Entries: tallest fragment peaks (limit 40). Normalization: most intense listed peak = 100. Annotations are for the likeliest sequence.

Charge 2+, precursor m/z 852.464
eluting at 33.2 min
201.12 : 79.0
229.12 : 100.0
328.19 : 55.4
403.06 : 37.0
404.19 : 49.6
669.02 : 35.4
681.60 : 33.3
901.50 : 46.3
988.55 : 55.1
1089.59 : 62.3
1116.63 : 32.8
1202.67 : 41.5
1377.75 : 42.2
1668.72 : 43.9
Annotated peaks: 404.19 y3 +GD[+57.0215]R, 901.50 y8, 988.55 y9 +S, 1089.59 y10 +T, 1202.67 y11 +L, 229.12 b2 +DL, 328.19 b3 +V, 201.12 a2
Proposed sequence: DLVSSLTSGLLTIGD[+57.0215]R
Estimated confidence: about even
Runners-up: none

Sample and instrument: This one is from Homo sapiens. Digest: trypsin. Recorded with HCD fragmentation (instrument: Q Exactive).